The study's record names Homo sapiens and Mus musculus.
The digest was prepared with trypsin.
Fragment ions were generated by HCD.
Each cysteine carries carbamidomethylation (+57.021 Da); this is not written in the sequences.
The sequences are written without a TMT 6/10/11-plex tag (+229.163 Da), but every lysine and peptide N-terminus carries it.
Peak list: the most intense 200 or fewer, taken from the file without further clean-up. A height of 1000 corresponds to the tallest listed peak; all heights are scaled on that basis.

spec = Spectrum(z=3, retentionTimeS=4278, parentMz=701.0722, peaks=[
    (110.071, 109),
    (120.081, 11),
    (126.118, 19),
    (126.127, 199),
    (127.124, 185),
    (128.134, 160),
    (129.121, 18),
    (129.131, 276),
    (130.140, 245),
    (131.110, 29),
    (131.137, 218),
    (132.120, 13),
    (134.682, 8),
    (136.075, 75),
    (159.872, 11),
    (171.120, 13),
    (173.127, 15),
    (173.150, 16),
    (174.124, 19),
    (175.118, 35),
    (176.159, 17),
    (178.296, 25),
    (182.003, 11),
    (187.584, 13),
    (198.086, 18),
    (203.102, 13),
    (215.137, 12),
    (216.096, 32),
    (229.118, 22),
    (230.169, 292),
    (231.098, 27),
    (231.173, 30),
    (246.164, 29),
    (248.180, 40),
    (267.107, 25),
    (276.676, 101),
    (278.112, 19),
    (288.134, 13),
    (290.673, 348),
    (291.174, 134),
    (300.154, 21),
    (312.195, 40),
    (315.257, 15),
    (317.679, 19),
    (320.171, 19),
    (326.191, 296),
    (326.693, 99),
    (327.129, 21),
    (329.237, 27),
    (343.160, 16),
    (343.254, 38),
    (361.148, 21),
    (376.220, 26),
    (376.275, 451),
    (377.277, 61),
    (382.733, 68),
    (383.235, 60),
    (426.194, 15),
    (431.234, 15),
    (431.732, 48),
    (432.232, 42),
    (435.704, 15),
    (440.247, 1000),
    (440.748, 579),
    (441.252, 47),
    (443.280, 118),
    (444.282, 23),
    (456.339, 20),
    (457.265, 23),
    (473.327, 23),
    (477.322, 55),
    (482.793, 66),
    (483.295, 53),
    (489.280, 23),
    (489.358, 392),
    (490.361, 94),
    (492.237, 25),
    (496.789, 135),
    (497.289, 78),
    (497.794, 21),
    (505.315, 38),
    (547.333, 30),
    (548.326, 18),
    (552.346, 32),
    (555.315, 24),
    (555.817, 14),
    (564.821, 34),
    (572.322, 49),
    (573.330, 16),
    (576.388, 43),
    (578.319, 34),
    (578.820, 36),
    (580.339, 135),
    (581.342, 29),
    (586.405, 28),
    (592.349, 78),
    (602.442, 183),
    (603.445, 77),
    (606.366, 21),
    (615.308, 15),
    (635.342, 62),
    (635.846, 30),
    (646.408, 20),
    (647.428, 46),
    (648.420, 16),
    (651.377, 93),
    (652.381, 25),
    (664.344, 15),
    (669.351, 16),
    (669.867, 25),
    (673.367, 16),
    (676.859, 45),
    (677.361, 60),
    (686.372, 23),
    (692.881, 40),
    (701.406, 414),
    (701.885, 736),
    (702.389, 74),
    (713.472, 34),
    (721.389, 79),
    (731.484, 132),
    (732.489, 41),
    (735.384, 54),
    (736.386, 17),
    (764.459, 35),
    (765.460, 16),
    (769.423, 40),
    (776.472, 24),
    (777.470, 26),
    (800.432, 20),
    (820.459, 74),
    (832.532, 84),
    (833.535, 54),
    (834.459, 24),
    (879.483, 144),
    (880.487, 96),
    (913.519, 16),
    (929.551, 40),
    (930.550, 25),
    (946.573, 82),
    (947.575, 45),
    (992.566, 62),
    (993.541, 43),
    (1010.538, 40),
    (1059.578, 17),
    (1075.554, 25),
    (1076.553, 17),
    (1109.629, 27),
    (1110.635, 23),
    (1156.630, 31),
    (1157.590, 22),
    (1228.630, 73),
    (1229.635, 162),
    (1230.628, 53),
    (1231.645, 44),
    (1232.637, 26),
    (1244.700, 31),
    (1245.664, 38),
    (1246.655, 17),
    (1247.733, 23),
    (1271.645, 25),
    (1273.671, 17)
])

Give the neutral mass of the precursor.
Taking the proton mass 1.00728 off the m/z and then multiplying by 3 gives 2100.195 Da.

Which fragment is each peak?
y1 +K 376.275, y2 +L 489.358, y3 +I 602.442, y4 +E 731.484, y5 +T 832.532, y6 +N 946.573, y7 +Y 1109.629, b1 +V 329.237, b2 +N 443.280, b3 +H 580.339, b3 2+ 290.673, b4 +A 651.377, b4 2+ 326.191, b5 +L 764.459, b5 2+ 382.733, b6 +D 879.483, b6 2+ 440.247, b7 +L 992.566, b7 2+ 496.789, b8 2+ +Y 578.319, b9 2+ +N 635.342, y4-H2O 713.472, y6-NH3 929.551, b4-NH3 2+ 317.679, b6-NH3 2+ 431.732, b10-H2O 2+ 676.859, a3 552.346, internal-NT-H2O 198.086, internal-TE-CO 203.102, internal-NT 216.096, internal-LD 229.118, internal-TE 231.098, internal-YN 278.112, internal-ALD 300.154, internal-TEIL 457.265, immonium H 110.071, immonium Y 136.075, cleaved tag 230.169, reporter 126.118, reporter 126.127, reporter 127.124, reporter 128.134, reporter 129.131, reporter 130.140, reporter 131.137, cleaved tag 13C 231.173, b3 2+ 13C 291.174, b4 2+ 13C 326.693, y1 13C 377.277, b5 2+ 13C 383.235, b6-NH3 2+ 13C 432.232, b6 2+ 13C 440.748, b6 2+ 13C2 441.252, b2 13C 444.282, y2 13C 490.361, b7 2+ 13C 497.289, b7 2+ 13C2 497.794, b8 2+ 13C 578.820, b3 13C 581.342, y3 13C 603.445, b9 2+ 13C 635.846, b4 13C 652.381, b10-H2O 2+ 13C 677.361, y4 13C 732.489, b5 13C 765.460, y5 13C 833.535, b6 13C 880.487, y6-NH3 13C 930.550, y6 13C 947.575, y7 13C 1110.635

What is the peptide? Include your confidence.
VNHALDLYNTEILK
Confidence: 99%

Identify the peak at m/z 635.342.
m/z 635.342 is b9 2+: the first 9 residues (VNHALDLYN), charge 2+.

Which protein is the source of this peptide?
BMP/retinoic acid-inducible neural-specific protein 1 (BRINP1, O60477, Homo sapiens), residues 738 to 751; number of other genes with the same peptide: 1.

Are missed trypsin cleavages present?
None were missed.

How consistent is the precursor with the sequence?
Compared with the calculated m/z (701.0734), the error amounts to -1.8 ppm.